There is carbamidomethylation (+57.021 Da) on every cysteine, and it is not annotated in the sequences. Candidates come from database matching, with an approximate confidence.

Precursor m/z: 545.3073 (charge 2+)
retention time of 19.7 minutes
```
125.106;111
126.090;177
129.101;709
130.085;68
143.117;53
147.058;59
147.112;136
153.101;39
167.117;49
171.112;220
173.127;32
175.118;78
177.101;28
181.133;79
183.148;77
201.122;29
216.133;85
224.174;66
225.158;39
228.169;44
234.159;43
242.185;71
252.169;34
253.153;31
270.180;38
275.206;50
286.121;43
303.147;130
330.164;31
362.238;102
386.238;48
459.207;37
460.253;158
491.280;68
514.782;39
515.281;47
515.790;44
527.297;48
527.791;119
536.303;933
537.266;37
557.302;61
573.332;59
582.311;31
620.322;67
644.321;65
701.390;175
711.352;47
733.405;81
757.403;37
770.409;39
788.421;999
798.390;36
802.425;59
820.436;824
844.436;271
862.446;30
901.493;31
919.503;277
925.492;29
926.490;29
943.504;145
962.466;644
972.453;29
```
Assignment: [Acetyl]-KVSIEESKK - probable, 90%
Modified residues: acetylation on the N-terminus
Chemical formula: C47H84N12O17
Calculated monoisotopic mass: 1088.6077 Da
Explained intensity: 54%
Backbone bonds with an ion: 8 of 8
Marked peaks:
ion	m/z
y1-H2O	129.101
y1-NH3	130.085
a1	143.117
y1	147.112
b1	171.112
int. SI-CO	173.127
int. SI	201.122
int. SK	216.133
a2	242.185
b2-H2O	252.169
b2-NH3	253.153
b2	270.180
y2	275.206
int. SIE	330.164
y3	362.238
int. SIEE	459.207
y8++	460.253
y4	491.280
p-H2O++	536.303
b5-NH3	582.311
y5	620.322
b6-NH3	711.352
y6	733.405
b7-NH3	798.390
y7-H2O	802.425
y7	820.436
y8-H2O	901.493
y8	919.503
b8-H2O	925.492
b8-H2O iso1	926.490
b8	943.504

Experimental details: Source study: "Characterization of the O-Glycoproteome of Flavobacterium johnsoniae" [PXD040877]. The sample was taken from Flavobacterium johnsoniae UW101. The sample: strain: UW101; material: soluble fraction; extract: SDS-PAGE gel bands, trypsin digest. Proteolysis was carried out with trypsin. The peptides were measured on Orbitrap Fusion Lumos.